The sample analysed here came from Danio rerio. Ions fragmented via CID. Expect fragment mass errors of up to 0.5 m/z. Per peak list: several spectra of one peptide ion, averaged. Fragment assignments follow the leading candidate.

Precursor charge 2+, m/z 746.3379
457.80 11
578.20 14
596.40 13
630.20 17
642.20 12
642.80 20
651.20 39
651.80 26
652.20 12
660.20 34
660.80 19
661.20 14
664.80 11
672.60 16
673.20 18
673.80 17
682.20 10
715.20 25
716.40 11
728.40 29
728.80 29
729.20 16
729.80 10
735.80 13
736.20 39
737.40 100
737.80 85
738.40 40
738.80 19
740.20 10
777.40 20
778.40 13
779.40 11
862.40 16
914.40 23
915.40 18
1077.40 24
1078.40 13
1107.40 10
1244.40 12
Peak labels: y7^2 457.80; b5 578.20; y5 630.20; y10^2 660.20; b6 715.20; prec-H2O^2 737.40; y6 777.40; y6+i 778.40; b7 862.40; y7 914.40; y8 1077.40; y8+i 1078.40; b9 1107.40; b10 1244.40
Ranked matches:
* GDEIYHFNMHTK [confident, 99%]
Mods: none | Theoretical neutral mass: 1490.6612 Da | Matched intensity: 37% | Bond coverage: 7 of 11 | Stretches of unproven order: G1-D2, E3-I4, N8-M9, T11-K12